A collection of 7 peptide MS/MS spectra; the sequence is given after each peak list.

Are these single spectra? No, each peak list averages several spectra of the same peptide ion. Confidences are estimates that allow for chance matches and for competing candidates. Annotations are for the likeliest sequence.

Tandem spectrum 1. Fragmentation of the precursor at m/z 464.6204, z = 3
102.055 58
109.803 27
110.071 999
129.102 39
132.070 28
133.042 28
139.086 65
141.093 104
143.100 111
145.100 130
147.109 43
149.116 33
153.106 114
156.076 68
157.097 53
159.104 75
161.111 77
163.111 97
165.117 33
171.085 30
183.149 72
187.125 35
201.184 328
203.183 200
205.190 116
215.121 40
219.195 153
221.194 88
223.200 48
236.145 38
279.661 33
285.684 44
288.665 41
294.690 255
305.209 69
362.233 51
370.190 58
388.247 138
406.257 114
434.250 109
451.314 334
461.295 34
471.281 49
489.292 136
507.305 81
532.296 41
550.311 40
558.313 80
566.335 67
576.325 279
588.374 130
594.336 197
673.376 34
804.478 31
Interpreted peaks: 110.071 -> immonium H, 294.690 -> y2^2, 305.209 -> intact tag, 406.257 -> b1, 451.314 -> y1, 489.292 -> b2-H2O, 507.305 -> b2, 566.335 -> a3, 576.325 -> b3-H2O, 588.374 -> y2, 594.336 -> b3, 673.376 -> b4-H2O, 804.478 -> b5
Sequences that fit:
#1 (+304.21)-TTSPIHK(+304.21) (99%)

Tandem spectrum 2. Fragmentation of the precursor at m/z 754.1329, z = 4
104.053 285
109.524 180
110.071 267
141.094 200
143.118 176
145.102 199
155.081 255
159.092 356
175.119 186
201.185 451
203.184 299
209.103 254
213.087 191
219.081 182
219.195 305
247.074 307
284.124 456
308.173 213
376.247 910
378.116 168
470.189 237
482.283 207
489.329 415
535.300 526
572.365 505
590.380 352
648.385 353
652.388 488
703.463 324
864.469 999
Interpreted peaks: 104.053 -> immonium M, 110.071 -> immonium H, 155.081 -> internal-PG, 175.119 -> y1, 209.103 -> internal-HA, 213.087 -> internal-DP, 219.081 -> internal-MD-CO, 247.074 -> internal-MD, 284.124 -> internal-PGE, 308.173 -> internal-AVH, 376.247 -> b1, 378.116 -> internal-MDM, 470.189 -> internal-PGEGE, 482.283 -> y4, 489.329 -> b2, 572.365 -> b3-H2O, 590.380 -> b3, 652.388 -> y6, 703.463 -> b4, 864.469 -> y8
Sequences that fit:
#1 (+304.21)-AITLPGEGEIMDMMAVADPDAVHAVR (90%)

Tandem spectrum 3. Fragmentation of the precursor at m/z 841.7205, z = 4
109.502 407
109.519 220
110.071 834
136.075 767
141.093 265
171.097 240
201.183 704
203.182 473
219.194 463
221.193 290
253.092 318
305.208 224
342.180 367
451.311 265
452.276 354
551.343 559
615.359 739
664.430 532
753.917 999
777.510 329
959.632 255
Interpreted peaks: 110.071 -> immonium H, 136.075 -> immonium Y, 253.092 -> internal-HD, 305.208 -> intact tag, 342.180 -> internal-PPF, 451.311 -> y1, 452.276 -> b1, 551.343 -> b2, 615.359 -> b8^2, 664.430 -> b3, 753.917 -> b10^2, 777.510 -> b4, 959.632 -> b6-H2O
Sequences that fit:
#1 (+304.21)-FVLITVHDYNLPPFILSNGYFTGK(+304.21) (90%)

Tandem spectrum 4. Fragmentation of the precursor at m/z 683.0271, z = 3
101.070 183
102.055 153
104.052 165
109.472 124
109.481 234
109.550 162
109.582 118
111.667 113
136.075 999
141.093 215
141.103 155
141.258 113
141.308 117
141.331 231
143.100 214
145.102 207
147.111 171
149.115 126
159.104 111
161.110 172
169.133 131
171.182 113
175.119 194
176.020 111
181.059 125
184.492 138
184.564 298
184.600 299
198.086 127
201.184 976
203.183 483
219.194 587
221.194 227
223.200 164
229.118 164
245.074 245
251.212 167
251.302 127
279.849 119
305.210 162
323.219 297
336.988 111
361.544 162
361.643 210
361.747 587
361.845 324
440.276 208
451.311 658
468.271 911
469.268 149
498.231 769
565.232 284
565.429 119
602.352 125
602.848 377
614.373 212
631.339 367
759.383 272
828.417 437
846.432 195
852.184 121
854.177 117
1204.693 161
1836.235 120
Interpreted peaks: 101.070 -> immonium Q, 102.055 -> immonium E, 104.052 -> immonium M, 136.075 -> immonium Y, 305.210 -> intact tag, 440.276 -> a1, 451.311 -> y1, 468.271 -> b1, 469.268 -> b1+i, 614.373 -> y2, 631.339 -> b2, 759.383 -> b3, 828.417 -> b4-H2O, 846.432 -> b4
Sequences that fit:
#1 (+304.21)-YYQSVIDEMYK(+304.21) (99%)

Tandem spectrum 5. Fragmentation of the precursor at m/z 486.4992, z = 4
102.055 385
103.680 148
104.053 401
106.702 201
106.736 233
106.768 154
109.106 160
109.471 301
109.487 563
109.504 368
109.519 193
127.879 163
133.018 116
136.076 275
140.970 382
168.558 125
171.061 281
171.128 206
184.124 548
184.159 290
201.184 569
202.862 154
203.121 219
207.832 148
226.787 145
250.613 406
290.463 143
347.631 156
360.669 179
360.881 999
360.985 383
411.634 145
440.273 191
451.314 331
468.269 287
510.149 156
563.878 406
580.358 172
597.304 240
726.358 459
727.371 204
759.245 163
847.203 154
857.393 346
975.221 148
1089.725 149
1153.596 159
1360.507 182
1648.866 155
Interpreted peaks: 102.055 -> immonium E, 104.053 -> immonium M, 136.076 -> immonium Y, 440.273 -> a1, 451.314 -> y1, 468.269 -> b1, 580.358 -> y2, 597.304 -> b2, 726.358 -> b3, 727.371 -> b3+i, 857.393 -> b4
Sequences that fit:
#1 (+304.21)-YEEMVEFMEK(+304.21) (99%)

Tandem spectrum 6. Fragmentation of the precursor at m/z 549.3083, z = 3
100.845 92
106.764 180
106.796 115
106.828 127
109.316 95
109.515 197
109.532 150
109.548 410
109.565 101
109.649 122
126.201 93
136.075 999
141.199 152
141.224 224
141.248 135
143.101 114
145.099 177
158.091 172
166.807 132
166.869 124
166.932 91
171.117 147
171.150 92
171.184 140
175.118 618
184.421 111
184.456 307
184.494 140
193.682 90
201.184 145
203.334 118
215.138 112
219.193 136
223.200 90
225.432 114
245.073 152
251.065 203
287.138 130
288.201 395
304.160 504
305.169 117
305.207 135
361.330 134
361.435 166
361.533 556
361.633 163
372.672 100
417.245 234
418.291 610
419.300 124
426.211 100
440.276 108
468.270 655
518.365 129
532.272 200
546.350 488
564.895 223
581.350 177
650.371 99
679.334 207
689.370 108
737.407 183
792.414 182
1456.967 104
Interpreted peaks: 136.075 -> immonium Y, 158.091 -> y1-NH3, 175.118 -> y1, 288.201 -> y2, 305.207 -> intact tag, 417.245 -> y3, 440.276 -> a1, 468.270 -> b1, 532.272 -> y4, 581.350 -> b2, 650.371 -> b3-H2O, 679.334 -> y5, 737.407 -> b4-H2O, 792.414 -> y6
Sequences that fit:
#1 (+304.21)-YLSSVLFDELR (99%)

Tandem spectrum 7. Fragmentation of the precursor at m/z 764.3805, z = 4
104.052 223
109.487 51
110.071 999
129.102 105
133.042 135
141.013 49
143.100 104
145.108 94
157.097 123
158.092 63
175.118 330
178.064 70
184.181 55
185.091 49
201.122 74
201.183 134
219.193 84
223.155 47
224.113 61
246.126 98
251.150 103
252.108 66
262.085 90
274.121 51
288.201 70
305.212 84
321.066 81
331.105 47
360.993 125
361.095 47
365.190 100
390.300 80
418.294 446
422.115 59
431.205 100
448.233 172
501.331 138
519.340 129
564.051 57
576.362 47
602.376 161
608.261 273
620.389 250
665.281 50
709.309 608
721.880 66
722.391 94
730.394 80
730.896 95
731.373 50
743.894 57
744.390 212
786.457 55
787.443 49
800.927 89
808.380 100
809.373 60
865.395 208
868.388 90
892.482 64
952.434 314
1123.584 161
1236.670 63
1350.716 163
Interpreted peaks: 104.052 -> immonium M, 110.071 -> immonium H, 129.102 -> internal-GV-CO, 133.042 -> immonium C(cam), 157.097 -> internal-GV, 158.092 -> y1-NH3, 175.118 -> y1, 201.122 -> internal-IS, 223.155 -> internal-HL-CO, 246.126 -> internal-C(+57.02)L-CO, 251.150 -> internal-HL, 262.085 -> internal-TC(+57.02), 274.121 -> internal-C(+57.02)L, 288.201 -> y2, 305.212 -> intact tag, 321.066 -> internal-C(+57.02)C(+57.02), 390.300 -> a1, 418.294 -> b1, 422.115 -> internal-TC(+57.02)C(+57.02), 431.205 -> y3-NH3, 448.233 -> y3, 576.362 -> a3, 608.261 -> y4, 709.309 -> y5, 808.380 -> y6, 809.373 -> y6+i, 865.395 -> y7, 952.434 -> y8
Sequences that fit:
#1 (+304.21)-LAN(+0.98)PTFGDLN(+0.98)HLISATMSGVTC(+57.02)C(+57.02)LR (90%)

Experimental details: Organism: Arabidopsis thaliana. The spectra were recorded with HCD fragmentation.